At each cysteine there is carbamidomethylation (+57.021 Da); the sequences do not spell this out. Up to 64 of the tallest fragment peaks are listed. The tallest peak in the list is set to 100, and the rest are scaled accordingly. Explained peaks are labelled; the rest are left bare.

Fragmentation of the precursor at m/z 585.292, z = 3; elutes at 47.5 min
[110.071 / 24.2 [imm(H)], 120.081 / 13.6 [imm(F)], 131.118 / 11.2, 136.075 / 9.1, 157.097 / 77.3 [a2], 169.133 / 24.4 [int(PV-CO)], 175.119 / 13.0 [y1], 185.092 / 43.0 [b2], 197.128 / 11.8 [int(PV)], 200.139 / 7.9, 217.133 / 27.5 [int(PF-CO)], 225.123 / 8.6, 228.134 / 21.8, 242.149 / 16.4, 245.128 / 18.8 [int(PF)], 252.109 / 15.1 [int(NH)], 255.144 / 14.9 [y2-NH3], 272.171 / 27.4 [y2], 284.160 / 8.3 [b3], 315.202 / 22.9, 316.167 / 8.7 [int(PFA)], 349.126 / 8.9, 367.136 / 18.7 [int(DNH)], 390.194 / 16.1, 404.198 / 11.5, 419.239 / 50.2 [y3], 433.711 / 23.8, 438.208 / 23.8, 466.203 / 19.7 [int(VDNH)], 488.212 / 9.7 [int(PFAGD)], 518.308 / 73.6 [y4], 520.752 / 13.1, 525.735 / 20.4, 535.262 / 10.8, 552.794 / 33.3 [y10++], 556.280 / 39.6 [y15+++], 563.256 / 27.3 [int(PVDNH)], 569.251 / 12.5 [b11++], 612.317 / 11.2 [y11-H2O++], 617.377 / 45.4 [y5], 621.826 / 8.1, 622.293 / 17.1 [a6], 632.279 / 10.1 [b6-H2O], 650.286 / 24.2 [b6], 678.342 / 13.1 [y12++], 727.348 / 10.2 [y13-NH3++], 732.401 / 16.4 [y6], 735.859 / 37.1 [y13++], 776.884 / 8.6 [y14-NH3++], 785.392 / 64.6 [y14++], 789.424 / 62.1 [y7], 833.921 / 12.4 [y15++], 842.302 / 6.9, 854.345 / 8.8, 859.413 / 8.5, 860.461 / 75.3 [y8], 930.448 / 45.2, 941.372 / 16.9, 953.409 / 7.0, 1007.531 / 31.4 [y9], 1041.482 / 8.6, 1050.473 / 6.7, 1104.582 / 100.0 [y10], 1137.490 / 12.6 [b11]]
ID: SPVDNHPFAGDVVFPR, probability 0.99
Protein match: Neural cell adhesion molecule L1-like protein (CHL1, O00533)
Neutral mass: 1752.854 Da

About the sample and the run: Sample species: Homo sapiens. The technique used to fragment the peptides was HCD.